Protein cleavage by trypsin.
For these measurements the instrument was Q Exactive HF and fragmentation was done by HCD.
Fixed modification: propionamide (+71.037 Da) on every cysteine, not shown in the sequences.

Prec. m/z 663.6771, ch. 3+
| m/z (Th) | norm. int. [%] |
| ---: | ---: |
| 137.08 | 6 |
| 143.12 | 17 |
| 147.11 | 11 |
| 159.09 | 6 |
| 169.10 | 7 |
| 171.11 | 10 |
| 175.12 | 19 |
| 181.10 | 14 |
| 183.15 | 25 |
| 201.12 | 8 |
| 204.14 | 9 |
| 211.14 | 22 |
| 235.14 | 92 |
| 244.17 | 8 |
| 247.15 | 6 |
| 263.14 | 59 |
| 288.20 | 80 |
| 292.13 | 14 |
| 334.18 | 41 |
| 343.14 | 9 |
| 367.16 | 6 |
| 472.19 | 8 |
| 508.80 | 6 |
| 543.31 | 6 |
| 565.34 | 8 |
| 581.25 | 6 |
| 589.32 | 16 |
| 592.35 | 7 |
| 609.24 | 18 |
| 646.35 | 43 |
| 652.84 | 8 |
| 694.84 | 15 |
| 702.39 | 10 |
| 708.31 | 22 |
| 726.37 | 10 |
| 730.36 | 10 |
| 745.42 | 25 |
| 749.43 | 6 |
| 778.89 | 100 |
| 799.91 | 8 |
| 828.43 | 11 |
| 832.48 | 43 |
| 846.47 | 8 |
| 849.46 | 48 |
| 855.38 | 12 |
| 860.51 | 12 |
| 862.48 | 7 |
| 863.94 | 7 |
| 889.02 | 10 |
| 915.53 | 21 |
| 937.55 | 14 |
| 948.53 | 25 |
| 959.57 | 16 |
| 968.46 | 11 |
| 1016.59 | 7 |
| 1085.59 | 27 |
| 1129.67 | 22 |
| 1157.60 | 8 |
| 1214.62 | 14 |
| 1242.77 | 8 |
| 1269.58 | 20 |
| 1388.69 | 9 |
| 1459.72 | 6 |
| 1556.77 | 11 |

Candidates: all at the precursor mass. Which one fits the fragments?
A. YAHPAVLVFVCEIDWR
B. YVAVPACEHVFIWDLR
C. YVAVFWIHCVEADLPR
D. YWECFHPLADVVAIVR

Best fit: B

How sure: 0.99
Annotated peaks: 143.12 -> internal VA-CO, 159.09 -> imm(W), 169.10 -> internal PA, 171.11 -> internal VA, 175.12 -> y1, 235.14 -> a2, 247.15 -> internal VF, 263.14 -> b2, 288.20 -> y2, 334.18 -> b3, 343.14 -> internal PAC, 472.19 -> internal PACE, 589.32 -> y4, 609.24 -> internal PACEH, 694.84 -> y10++, 702.39 -> y5, 708.31 -> internal PACEHV, 730.36 -> y11++, 778.89 -> y12++, 828.43 -> y13++, 849.46 -> y6, 863.94 -> y14++, 948.53 -> y7, 1085.59 -> y8, 1214.62 -> y9, 1388.69 -> y10, 1459.72 -> y11, 1556.77 -> y12